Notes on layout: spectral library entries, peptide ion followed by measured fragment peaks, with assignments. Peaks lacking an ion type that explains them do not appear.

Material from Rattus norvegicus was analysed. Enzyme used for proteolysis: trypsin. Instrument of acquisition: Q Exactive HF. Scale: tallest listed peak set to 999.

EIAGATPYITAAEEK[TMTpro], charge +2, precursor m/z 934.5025
peak 136.076 77 imm(Y)
peak 155.082 51 internal AT-H2O
peak 173.092 72 internal AT
peak 200.103 71 internal AGA
peak 212.103 60 internal GAT-H2O
peak 215.139 221 a2
peak 230.114 92 internal GAT
peak 233.129 172 internal PY-CO
peak 243.134 101 b2
peak 261.124 344 internal PY
peak 296.161 145 b3-H2O
peak 301.151 125 internal AGAT
peak 305.215 77 whole tag
peak 314.171 45 b3
peak 353.182 169 b4-H2O
peak 362.171 85 internal TPY
peak 371.192 66 b4
peak 374.208 134 internal PYI
peak 414.235 84 a5
peak 424.220 67 b5-H2O
peak 442.231 92 b5
peak 451.320 388 y1
peak 475.255 110 internal TPYI
peak 515.284 39 a6
peak 525.267 136 b6-H2O
peak 543.281 53 b6
peak 546.294 57 internal PYITA
peak 562.352 45 y2-H2O
peak 580.363 340 y2
peak 617.330 42 internal PYITAA
peak 691.393 53 y3-H2O
peak 709.406 431 y3
peak 780.443 674 y4
peak 785.383 45 b8-H2O
peak 851.479 523 y5
peak 952.527 987 y6
peak 1065.612 317 y7
peak 1228.676 143 y8
peak 1307.718 98 y9-H2O
peak 1325.729 999 y9
peak 1408.767 37 y10-H2O
peak 1426.777 136 y10
How sure: 0.99